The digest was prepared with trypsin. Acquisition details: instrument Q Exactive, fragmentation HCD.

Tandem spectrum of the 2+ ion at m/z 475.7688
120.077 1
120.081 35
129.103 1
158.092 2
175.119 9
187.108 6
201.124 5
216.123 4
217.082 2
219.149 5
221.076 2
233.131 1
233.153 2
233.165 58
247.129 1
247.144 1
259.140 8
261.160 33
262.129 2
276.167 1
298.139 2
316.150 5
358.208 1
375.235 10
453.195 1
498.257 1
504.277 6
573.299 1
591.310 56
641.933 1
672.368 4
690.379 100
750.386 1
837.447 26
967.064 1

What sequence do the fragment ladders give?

The neutral mass calculated from the precursor m/z 475.7688 and charge 2+ is 949.523 Da.

y series read C-terminus first; origin at water plus a proton (19.018):
y1 175.119: +156.101 = R
y2 276.167: +101.048 = T
y3 375.235: +99.068 = V
y4 504.277: +129.042 = E
y5 591.310: +87.033 = S
y6 690.379: +99.069 = V
y7 837.447: +147.068 = F
Subtract the last y ion from the whole peptide (MH+): 113.08 = L/I

Matched to IFVSEVTR, 949.523 Da calc. The ladders do not distinguish L from I.

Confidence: confident, 99%
Peak identities: 120.081 [immonium F] | 158.092 [y1-NH3] | 175.119 [y1] | 187.108 [internal-VS] | 201.124 [internal-VT] | 217.082 [internal-SE] | 219.149 [internal-FV-CO] | 233.165 [a2] | 247.144 [internal-FV] | 259.140 [y2-NH3] | 261.160 [b2] | 276.167 [y2] | 298.139 [internal-VSE-H2O] | 316.150 [internal-VSE] | 358.208 [y3-NH3] | 375.235 [y3] | 504.277 [y4] | 573.299 [y5-H2O] | 591.310 [y5] | 672.368 [y6-H2O] | 690.379 [y6] | 837.447 [y7]